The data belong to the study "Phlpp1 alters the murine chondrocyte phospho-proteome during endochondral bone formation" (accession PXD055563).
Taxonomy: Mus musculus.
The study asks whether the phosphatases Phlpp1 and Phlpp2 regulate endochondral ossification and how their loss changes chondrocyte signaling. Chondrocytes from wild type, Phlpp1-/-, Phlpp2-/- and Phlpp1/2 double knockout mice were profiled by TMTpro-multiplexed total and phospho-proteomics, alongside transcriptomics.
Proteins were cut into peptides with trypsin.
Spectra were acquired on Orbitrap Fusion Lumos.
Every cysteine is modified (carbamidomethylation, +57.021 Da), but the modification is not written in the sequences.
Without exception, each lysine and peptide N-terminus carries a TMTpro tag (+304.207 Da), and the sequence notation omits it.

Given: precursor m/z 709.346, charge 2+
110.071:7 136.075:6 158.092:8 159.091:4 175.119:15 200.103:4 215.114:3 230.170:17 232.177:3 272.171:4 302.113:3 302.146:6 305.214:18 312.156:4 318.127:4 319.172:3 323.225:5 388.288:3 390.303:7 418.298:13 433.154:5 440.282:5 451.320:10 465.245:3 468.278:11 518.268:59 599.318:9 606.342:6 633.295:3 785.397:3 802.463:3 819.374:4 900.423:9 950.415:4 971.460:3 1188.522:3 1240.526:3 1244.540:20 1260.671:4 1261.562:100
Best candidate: YMWDAQSGR
Match probability: 0.99
Modified residues: only the fixed ones
Formula: C56[13C]7H93N15[15N]2O18S
Theoretical neutral mass: 1416.6781 Da
Cleavages seen: 7 of 8
Protein match: mRNA turnover protein 4 homolog (Mrto4, Q9D0I8)
Protein positions: 206-214
Organism: Mus musculus
Observed mass: 1416.677 Da
Order not fixed by the main ion series: S7-G8
Fragment assignments: 175.119 y1 | 319.172 y3 | 518.268 y5 | 633.295 y6 | 819.374 y7 | 950.415 y8 | 468.278 b1 | 599.318 b2 | 785.397 b3 | 900.423 b4 | 971.460 b5 | 158.092 y1-NH3 | 215.114 y2-NH3 | 302.146 y3-NH3 | 440.282 a1 | 433.154 internal-MWD | 136.075 imm. Y | 159.091 imm. W | 305.214 whole tag